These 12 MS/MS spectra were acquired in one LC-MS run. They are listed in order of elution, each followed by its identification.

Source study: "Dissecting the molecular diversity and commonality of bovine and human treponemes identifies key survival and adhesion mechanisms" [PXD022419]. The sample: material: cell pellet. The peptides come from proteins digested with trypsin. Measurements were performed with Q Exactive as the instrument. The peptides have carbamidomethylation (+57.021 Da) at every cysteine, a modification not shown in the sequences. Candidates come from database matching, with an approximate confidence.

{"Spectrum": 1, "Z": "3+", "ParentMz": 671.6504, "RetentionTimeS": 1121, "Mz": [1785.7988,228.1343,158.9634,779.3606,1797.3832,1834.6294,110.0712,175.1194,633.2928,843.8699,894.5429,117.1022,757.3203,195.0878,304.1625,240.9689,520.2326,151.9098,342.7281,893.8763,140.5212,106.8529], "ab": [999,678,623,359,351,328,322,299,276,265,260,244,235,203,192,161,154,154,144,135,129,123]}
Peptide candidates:
* VQVEGHANNTSGTEREER - probable
Elemental formula: C79H129N29O33 | Calculated mass: 2011.9308 Da | Precursor mass error: -0.7 ppm | Bonds covered: 5 of 17 | Protein: OmpA-like domain-containing protein (HMPREF9195_00885, A0AA87NSX2)
Fragment ions: imm H = 110.0712; y1 = 175.1194; GH internal = 195.0878; b2 = 228.1343; y2 = 304.1625; b6-NH3 = 633.2928; y14++ = 779.3606; y15++ = 843.8699; y16 = 1785.7988

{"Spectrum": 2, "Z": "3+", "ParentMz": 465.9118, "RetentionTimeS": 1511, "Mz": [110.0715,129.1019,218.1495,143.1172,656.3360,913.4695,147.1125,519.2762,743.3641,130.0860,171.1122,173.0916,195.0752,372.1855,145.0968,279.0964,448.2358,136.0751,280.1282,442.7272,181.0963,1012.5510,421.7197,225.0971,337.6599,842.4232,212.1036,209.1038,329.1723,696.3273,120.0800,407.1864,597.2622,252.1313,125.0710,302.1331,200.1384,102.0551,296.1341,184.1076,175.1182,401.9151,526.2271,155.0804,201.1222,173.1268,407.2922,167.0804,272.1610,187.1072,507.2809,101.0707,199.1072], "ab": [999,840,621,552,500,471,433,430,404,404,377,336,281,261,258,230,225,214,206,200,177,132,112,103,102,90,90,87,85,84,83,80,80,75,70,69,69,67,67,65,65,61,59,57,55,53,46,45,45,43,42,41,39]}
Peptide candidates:
* NPTAVAVSHATEAK - secure
Elemental formula: C59H98N18O21 | Calculated mass: 1394.7154 Da | Precursor mass error: -1.3 ppm | Bonds covered: 10 of 13 | Protein: Flagellar filament outer layer protein (HMPREF9195_02104, A0AA87TE87)
Fragment ions: imm E = 102.0551; imm H = 110.0715; y1-H2O = 129.1019; y1-NH3 = 130.0860; AV-CO internal = 143.1172; TA-CO internal = 145.0968; y1 = 147.1125; TA-H2O internal = 155.0804; AV internal = 171.1122; TA internal = 173.0916; PT-H2O internal = 181.0963; a2 = 184.1076; VS internal = 187.1072; b2-NH3 = 195.0752; PT internal = 199.1072; y2-H2O = 200.1384; y2-NH3 = 201.1222; HA internal = 209.1038; b2 = 212.1036; y2 = 218.1495; SH internal = 225.0971; TAV internal = 272.1610; SHA internal = 296.1341; ATE internal = 302.1331; y7++ = 372.1855; y8++ = 421.7197; y4 = 448.2358; y5 = 519.2762; y6 = 656.3360; y7 = 743.3641; y8 = 842.4232; y9 = 913.4695; y10 = 1012.5510

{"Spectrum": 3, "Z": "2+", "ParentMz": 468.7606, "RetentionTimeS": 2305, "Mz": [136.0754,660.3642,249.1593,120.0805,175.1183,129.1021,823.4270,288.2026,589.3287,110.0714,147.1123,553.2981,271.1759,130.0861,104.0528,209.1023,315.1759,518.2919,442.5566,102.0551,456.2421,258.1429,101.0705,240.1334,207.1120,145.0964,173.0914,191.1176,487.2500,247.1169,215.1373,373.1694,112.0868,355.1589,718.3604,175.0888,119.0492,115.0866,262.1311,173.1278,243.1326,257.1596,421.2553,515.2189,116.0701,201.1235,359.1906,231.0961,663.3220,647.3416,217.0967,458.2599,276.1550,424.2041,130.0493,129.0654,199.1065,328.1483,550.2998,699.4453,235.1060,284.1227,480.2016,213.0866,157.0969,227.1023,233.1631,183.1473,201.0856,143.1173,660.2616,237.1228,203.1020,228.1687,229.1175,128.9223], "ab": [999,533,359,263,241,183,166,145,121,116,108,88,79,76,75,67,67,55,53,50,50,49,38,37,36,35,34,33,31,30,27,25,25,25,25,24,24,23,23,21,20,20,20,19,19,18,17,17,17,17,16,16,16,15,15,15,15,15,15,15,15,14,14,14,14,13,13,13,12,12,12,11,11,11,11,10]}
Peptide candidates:
* LYAATELR - secure
Elemental formula: C42H69N11O13 | Calculated mass: 935.5076 Da | Precursor mass error: -1.0 ppm | Bonds covered: 6 of 7 | Protein: Methyltransferase domain-containing protein (HMPREF9195_00649, A0AA87NU20)
Fragment ions: imm E = 102.0551; imm R-NH3 = 112.0868; imm Y = 136.0754; AT-CO internal = 145.0964; AT internal = 173.0914; y1 = 175.1183; TE-CO internal = 203.1020; YA-CO internal = 207.1120; TE-H2O internal = 213.0866; EL-CO internal = 215.1373; TE internal = 231.0961; YA internal = 235.1060; EL internal = 243.1326; a2 = 249.1593; y2-NH3 = 271.1759; y2 = 288.2026; AATE internal = 373.1694; y4 = 518.2919; y5 = 589.3287; y6 = 660.3642; y7 = 823.4270

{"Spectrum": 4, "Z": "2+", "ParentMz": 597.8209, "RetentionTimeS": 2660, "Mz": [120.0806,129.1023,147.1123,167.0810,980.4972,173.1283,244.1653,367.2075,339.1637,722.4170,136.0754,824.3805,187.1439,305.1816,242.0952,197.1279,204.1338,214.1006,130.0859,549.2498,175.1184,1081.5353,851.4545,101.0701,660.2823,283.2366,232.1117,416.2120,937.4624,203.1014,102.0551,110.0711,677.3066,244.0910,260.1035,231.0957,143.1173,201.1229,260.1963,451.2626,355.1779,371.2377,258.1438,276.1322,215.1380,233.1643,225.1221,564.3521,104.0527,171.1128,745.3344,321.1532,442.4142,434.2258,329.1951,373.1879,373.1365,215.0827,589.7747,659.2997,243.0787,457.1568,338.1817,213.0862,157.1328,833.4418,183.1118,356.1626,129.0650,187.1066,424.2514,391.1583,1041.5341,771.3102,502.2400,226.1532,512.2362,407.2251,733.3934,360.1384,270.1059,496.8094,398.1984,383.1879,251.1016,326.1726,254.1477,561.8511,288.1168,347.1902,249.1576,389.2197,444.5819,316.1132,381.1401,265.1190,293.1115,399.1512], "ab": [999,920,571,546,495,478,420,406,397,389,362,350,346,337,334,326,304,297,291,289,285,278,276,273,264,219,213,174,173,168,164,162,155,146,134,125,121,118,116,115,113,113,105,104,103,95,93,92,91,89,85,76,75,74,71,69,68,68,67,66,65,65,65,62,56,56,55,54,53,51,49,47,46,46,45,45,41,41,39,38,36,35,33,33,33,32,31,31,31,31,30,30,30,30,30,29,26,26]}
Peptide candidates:
* ITEEGTILYR - secure
Elemental formula: C53H87N13O18 | Calculated mass: 1193.6292 Da | Precursor mass error: -1.6 ppm | Bonds covered: 8 of 9 | Protein: HTH lysR-type domain-containing protein (HMPREF9195_01664, A0AA87NSH3)
Fragment ions: imm E = 102.0551; imm Y = 136.0754; y1 = 175.1184; a2 = 187.1439; b2-H2O = 197.1279; b2 = 215.1380; EGT-H2O internal = 270.1059; EGT internal = 288.1168; EEG internal = 316.1132; y2-NH3 = 321.1532; b3-H2O = 326.1726; y2 = 338.1817; TEE internal = 360.1384; y3 = 451.2626; b5-H2O = 512.2362; y4 = 564.3521; y6 = 722.4170; y7-H2O = 833.4418; y7 = 851.4545; y8 = 980.4972; y9 = 1081.5353
Probably mixed in: QMLFQDETGK (2+), giving y1 = 147.1123; y2 = 204.1338; b2 = 260.1035; y3 = 305.1816; b3 = 373.1879; y4 = 434.2258; y5 = 549.2498; y6 = 677.3066; y7 = 824.3805; y8 = 937.4624

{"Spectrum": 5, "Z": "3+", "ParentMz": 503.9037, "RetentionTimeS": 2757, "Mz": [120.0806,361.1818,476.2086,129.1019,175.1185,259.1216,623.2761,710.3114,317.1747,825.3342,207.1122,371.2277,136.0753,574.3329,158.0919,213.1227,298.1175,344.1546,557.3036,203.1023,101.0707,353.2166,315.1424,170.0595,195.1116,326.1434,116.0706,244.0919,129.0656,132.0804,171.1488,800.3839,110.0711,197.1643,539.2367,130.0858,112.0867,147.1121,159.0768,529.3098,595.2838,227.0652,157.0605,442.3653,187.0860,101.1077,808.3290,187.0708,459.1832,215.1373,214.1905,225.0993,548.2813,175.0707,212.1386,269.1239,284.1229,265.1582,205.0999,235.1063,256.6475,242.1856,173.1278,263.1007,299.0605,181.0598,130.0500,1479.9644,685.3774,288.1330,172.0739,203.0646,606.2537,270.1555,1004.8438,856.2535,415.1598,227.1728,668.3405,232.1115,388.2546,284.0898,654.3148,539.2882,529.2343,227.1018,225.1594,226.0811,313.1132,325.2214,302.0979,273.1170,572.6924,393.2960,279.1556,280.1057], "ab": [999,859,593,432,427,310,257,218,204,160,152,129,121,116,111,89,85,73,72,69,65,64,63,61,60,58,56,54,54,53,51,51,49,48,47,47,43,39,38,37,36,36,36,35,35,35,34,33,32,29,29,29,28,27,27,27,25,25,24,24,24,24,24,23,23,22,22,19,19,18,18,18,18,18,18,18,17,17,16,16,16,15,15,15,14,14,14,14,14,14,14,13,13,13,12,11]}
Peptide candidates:
* KIEWQDSFDGER - secure
Elemental formula: C66H96N18O23 | Calculated mass: 1508.6896 Da | Precursor mass error: -0.2 ppm | Bonds covered: 9 of 11 | Protein: Uncharacterized protein (HMPREF9195_01318, A0AA87NPZ7)
Fragment ions: imm Q = 101.0707; a1 = 101.1077; imm R-NH3 = 112.0867; imm F = 120.0806; y1-NH3 = 158.0919; GE-CO internal = 159.0768; DS-CO internal = 175.0707; y1 = 175.1185; GE internal = 187.0708; DS internal = 203.0646; SF-CO internal = 207.1122; a2 = 214.1905; b2-NH3 = 225.1594; SF internal = 235.1063; b2 = 242.1856; QD internal = 244.0919; FD internal = 263.1007; b4++ = 279.1556; DGE internal = 302.0979; WQ internal = 315.1424; y3-NH3 = 344.1546; b3-H2O = 353.2166; y3 = 361.1818; b3 = 371.2277; y4-NH3 = 459.1832; y4 = 476.2086; a4 = 529.3098; b4 = 557.3036; y5-NH3 = 606.2537; y5 = 623.2761; b5-NH3 = 668.3405; y6 = 710.3114; b6 = 800.3839; y7 = 825.3342

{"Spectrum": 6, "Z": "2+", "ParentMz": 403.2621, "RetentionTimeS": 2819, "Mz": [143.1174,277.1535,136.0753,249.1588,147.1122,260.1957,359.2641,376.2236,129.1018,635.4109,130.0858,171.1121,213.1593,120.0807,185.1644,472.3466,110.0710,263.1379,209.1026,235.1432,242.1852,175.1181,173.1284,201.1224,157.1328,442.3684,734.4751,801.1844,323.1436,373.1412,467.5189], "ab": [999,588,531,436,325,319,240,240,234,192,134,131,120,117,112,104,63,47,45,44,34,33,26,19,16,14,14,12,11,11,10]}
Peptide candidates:
* AVYIVLK - secure
Elemental formula: C40H68N8O9 | Calculated mass: 804.5109 Da | Precursor mass error: -1.6 ppm | Bonds covered: 6 of 6 | Protein: Arginine--tRNA ligase (argS, A0AA87TEW0)
Fragment ions: y1-H2O = 129.1018; y1-NH3 = 130.0858; imm Y = 136.0753; a2 = 143.1174; y1 = 147.1122; b2 = 171.1121; IV-CO internal = 185.1644; IV internal = 213.1593; VY-CO internal = 235.1432; y2-H2O = 242.1852; YI-CO internal = 249.1588; y2 = 260.1957; VY internal = 263.1379; YI internal = 277.1535; y3 = 359.2641; VYI internal = 376.2236; y4 = 472.3466; y5 = 635.4109; y6 = 734.4751

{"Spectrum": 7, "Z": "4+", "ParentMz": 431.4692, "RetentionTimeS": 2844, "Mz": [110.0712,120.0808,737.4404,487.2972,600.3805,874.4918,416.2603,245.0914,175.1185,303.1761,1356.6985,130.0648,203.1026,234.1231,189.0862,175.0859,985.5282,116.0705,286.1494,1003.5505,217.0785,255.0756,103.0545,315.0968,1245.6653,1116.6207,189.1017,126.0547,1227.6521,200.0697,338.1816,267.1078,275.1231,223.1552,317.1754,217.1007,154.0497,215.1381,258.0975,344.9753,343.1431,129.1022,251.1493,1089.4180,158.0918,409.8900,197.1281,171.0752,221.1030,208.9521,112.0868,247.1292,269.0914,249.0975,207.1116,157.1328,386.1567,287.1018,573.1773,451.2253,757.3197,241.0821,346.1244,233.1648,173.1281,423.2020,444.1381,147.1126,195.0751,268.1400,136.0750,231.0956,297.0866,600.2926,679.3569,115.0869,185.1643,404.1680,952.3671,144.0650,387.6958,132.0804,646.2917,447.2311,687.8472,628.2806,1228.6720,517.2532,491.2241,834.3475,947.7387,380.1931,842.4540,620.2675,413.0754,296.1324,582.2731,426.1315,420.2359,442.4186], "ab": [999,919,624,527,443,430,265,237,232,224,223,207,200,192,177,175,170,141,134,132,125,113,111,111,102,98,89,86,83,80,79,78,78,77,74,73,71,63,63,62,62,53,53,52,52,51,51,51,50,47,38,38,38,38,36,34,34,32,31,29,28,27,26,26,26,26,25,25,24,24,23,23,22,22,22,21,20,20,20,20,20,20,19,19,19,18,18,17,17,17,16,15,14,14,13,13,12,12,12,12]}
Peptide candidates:
* NFSEELEHHIAIQR - secure
Elemental formula: C75H115N23O24 | Calculated mass: 1721.8485 Da | Precursor mass error: -0.5 ppm | Bonds covered: 9 of 13 | Protein: Uncharacterized protein (HMPREF9195_01999, A0AA87TE66)
Fragment ions: imm H = 110.0712; imm R-NH3 = 112.0868; imm F = 120.0808; y1-NH3 = 158.0918; y1 = 175.1185; HI-CO internal = 223.1552; a2 = 234.1231; b2-NH3 = 245.0914; HH-CO internal = 247.1292; EH-H2O internal = 249.0975; HI internal = 251.1493; EH internal = 267.1078; HH internal = 275.1231; y2-NH3 = 286.1494; y2 = 303.1761; SEE internal = 346.1244; LEH internal = 380.1931; EHH-H2O internal = 386.1567; EHH internal = 404.1680; y3 = 416.2603; y4 = 487.2972; LEHH internal = 517.2532; y5 = 600.3805; y6 = 737.4404; y7 = 874.4918; y8-H2O = 985.5282; y9 = 1116.6207; y10-H2O = 1227.6521; y10 = 1245.6653; y11-H2O = 1356.6985

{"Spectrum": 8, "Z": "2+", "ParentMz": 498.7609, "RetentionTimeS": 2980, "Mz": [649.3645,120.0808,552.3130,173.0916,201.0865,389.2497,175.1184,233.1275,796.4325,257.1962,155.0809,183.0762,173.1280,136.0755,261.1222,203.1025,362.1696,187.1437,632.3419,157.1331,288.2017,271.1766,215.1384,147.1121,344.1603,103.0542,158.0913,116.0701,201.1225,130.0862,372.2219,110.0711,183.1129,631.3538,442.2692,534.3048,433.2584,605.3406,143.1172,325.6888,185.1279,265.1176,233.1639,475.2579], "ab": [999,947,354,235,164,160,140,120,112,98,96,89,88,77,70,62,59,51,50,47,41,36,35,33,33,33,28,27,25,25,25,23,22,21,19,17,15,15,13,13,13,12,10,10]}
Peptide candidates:
* EAFPYTIR - secure
Elemental formula: C47H69N11O13 | Calculated mass: 995.5076 Da | Precursor mass error: -0.4 ppm | Bonds covered: 6 of 7 | Protein: Polyribonucleotide nucleotidyltransferase (pnp, A0AA87NT67)
Fragment ions: imm F = 120.0808; imm Y = 136.0755; y1-NH3 = 158.0913; a2 = 173.0916; y1 = 175.1184; b2-H2O = 183.0762; TI-CO internal = 187.1437; b2 = 201.0865; TI internal = 215.1384; PY-CO internal = 233.1275; PY internal = 261.1222; YT internal = 265.1176; y2-NH3 = 271.1766; y2 = 288.2017; PYT-H2O internal = 344.1603; PYT internal = 362.1696; y3-NH3 = 372.2219; y3 = 389.2497; y4-H2O = 534.3048; y4 = 552.3130; y5-H2O = 631.3538; y5-NH3 = 632.3419; y5 = 649.3645; y6 = 796.4325

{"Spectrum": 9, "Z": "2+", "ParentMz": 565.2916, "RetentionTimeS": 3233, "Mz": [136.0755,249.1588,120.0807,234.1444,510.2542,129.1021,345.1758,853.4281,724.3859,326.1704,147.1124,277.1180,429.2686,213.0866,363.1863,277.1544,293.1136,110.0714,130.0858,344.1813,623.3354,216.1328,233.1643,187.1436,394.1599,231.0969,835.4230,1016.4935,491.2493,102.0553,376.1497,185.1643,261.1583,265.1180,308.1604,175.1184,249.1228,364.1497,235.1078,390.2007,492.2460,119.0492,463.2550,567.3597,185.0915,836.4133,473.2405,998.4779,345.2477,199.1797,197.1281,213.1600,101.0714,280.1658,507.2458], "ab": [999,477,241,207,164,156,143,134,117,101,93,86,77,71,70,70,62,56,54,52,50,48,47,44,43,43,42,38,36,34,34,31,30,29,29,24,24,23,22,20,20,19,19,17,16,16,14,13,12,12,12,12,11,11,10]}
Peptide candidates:
* LYETLFESK - secure
Elemental formula: C53H80N10O17 | Calculated mass: 1128.5703 Da | Precursor mass error: -1.5 ppm | Bonds covered: 8 of 8 | Protein: Transposase (putative) YhgA-like domain-containing protein (HMPREF9195_00982, A0AA87NRI3)
Fragment ions: imm E = 102.0553; imm F = 120.0807; y1-H2O = 129.1021; y1-NH3 = 130.0858; imm Y = 136.0755; y1 = 147.1124; ET-H2O internal = 213.0866; y2-H2O = 216.1328; ET internal = 231.0969; LF-CO internal = 233.1643; y2 = 234.1444; FE-CO internal = 249.1228; a2 = 249.1588; LF internal = 261.1583; YE-CO internal = 265.1180; FE internal = 277.1180; b2 = 277.1544; YE internal = 293.1136; ETL-H2O internal = 326.1704; ETL internal = 344.1813; y3-H2O = 345.1758; y3 = 363.1863; FES internal = 364.1497; YET-H2O internal = 376.1497; LFE internal = 390.2007; YET internal = 394.1599; ETLF internal = 491.2493; y4-H2O = 492.2460; b4 = 507.2458; y4 = 510.2542; y5 = 623.3354; y6 = 724.3859; y7-H2O = 835.4230; y7 = 853.4281; y8-H2O = 998.4779; y8 = 1016.4935

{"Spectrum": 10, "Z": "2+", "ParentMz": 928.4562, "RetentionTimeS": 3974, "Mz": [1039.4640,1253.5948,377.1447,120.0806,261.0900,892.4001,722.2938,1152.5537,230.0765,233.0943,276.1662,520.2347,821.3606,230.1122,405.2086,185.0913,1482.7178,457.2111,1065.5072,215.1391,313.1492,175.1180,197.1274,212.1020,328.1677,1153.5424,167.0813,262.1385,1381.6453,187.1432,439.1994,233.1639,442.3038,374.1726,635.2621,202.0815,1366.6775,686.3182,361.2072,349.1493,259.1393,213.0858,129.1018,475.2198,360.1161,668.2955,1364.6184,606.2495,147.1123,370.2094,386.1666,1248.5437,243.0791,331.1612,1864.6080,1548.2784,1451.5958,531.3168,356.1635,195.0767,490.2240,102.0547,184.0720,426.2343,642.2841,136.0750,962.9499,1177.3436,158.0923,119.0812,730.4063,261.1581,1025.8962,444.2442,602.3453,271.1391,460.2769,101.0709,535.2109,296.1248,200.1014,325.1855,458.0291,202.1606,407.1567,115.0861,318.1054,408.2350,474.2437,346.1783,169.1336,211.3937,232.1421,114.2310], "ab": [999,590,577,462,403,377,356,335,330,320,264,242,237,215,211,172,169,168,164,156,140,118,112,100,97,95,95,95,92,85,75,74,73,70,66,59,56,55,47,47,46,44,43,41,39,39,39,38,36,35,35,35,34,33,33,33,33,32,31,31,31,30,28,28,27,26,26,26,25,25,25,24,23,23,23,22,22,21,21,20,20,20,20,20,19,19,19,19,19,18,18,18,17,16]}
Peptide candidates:
* NDFISTIGYDGAAAVVDK - secure
Elemental formula: C82H126N20O29 | Calculated mass: 1854.9000 Da | Precursor mass error: -1.1 ppm | Bonds covered: 11 of 17 | Protein: Uncharacterized protein (HMPREF9195_01627, A0AA87NLZ3)
Fragment ions: imm F = 120.0806; y1-H2O = 129.1018; imm Y = 136.0750; y1 = 147.1123; GAA internal = 200.1014; a2 = 202.0815; b2 = 230.0765; y2 = 262.1385; GAAA internal = 271.1391; a3 = 349.1493; b3-NH3 = 360.1161; y3 = 361.2072; b3 = 377.1447; YDGA internal = 407.1567; y4 = 460.2769; b4 = 490.2240; y5 = 531.3168; y6 = 602.3453; y8 = 730.4063; y11 = 1065.5072; y14 = 1366.6775
Probably mixed in: EMITQTIFAVSDDETR (2+), giving y1 = 175.1180; b2 = 261.0900; y2 = 276.1662; b3 = 374.1726; y3 = 405.2086; b4 = 475.2198; y4 = 520.2347; y5 = 635.2621; y6 = 722.2938; y7 = 821.3606; y8 = 892.4001; y9 = 1039.4640; y10 = 1152.5537; y11 = 1253.5948; y12 = 1381.6453

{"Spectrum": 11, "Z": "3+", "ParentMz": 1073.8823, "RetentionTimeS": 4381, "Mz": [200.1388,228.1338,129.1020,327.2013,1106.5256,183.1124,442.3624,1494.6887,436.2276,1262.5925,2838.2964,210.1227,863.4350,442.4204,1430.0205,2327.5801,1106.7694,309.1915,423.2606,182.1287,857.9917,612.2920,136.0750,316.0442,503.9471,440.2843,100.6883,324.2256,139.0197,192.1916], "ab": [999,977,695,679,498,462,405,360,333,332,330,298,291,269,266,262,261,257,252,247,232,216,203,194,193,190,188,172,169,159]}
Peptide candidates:
* QVVILADEYDKPLLQTMGVNEALNENFR - probable
Elemental formula: C142H227N37O46S | Calculated mass: 3218.6282 Da | Precursor mass error: -1.0 ppm | Bonds covered: 8 of 27 | Protein: AAA-ATPase-like domain-containing protein (HMPREF9195_00663, A0AA87TFV2)
Fragment ions: imm Y = 136.0750; a2 = 200.1388; b2-H2O = 210.1227; b2 = 228.1338; b3-H2O = 309.1915; PLL internal = 324.2256; b3 = 327.2013; b4-NH3 = 423.2606; y3 = 436.2276; b4 = 440.2843; y7 = 863.4350; y9 = 1106.5256; y11 = 1262.5925; y13 = 1494.6887

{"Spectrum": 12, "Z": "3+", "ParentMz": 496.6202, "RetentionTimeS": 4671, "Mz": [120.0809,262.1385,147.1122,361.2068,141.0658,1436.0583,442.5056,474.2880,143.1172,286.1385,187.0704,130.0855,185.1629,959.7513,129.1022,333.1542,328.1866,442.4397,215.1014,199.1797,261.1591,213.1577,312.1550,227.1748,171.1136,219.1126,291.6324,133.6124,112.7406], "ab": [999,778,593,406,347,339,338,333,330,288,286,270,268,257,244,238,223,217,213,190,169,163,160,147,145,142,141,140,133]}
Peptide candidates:
* ADVLLGINAFLVDK - probable
Elemental formula: C69H114N16O20 | Calculated mass: 1486.8395 Da | Precursor mass error: -0.5 ppm | Bonds covered: 6 of 13 | Protein: ABC transporter periplasmic binding protein, thiB subfamily (HMPREF9195_01799, A0AA87TEC6)
Fragment ions: imm F = 120.0809; y1-H2O = 129.1022; y1-NH3 = 130.0855; LG-CO internal = 143.1172; y1 = 147.1122; LG internal = 171.1136; VL-CO internal = 185.1629; b2 = 187.0704; LL-CO internal = 199.1797; VL internal = 213.1577; DV internal = 215.1014; AF internal = 219.1126; LL internal = 227.1748; FL internal = 261.1591; y2 = 262.1385; b3 = 286.1385; DVL internal = 328.1866; NAF internal = 333.1542; y3 = 361.2068; y4 = 474.2880